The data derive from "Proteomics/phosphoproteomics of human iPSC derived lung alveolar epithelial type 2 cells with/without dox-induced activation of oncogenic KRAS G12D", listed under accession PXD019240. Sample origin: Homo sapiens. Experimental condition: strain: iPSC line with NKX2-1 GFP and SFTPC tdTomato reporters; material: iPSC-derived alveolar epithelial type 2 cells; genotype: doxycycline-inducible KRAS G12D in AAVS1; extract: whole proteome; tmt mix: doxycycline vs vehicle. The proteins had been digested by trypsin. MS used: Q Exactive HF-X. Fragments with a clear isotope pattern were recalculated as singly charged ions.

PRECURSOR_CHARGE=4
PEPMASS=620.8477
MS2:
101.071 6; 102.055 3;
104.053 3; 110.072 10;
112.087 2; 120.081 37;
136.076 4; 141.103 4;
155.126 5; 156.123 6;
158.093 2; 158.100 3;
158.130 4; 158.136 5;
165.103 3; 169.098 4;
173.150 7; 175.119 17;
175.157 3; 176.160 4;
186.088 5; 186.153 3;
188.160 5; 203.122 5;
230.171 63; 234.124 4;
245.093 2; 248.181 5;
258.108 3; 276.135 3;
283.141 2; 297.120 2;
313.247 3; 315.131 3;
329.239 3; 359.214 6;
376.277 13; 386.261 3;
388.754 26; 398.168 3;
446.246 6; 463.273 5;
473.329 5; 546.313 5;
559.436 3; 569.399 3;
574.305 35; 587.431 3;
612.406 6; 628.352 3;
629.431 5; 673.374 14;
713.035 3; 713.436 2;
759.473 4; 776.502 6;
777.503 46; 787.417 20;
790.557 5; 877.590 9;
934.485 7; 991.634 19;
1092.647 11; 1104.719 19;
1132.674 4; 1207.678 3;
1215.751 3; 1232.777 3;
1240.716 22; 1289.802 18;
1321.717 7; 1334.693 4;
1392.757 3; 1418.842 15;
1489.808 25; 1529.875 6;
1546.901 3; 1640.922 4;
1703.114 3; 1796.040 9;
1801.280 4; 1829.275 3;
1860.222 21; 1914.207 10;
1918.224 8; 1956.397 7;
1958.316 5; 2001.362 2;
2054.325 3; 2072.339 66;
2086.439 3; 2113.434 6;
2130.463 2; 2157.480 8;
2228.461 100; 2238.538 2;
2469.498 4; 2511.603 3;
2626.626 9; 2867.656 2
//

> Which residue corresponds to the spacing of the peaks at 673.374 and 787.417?
Observed 114.043, residue mass 114.043, matched to asparagine (N).

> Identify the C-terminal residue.
K, lysine.

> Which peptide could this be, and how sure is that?
[TMT6plex]-ESQVNFQEGQLNSGK[TMT6plex]K[TMT6plex]
Estimated confidence: confident

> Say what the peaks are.
- y1, 376.277
- y3, 790.557
- y4, 877.590
- y5, 991.634
- y6, 1104.719
- y7, 1232.777
- y8, 1289.802
- y9, 1418.842
- y10, 1546.901
- b1, 359.214
- b2, 446.246
- b3, 574.305
- b4, 673.374
- b5, 787.417
- b6, 934.485
- y7-NH3, 1215.751
- y10-NH3, 1529.875
- a3, 546.313
- int. QEG-H2O, 297.120
- int. QEG, 315.131
- imm Q, 101.071
- imm E, 102.055
- imm F, 120.081
- intact tag, 230.171

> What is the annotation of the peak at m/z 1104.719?
m/z 1104.719 corresponds to y6, i.e. the last 6 residues (LNSGKK), charge 1+.

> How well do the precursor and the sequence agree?
The mass error is -0.9 ppm, as the calculated m/z is 620.8483.

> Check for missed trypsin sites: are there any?
The peptide has 1, after K15.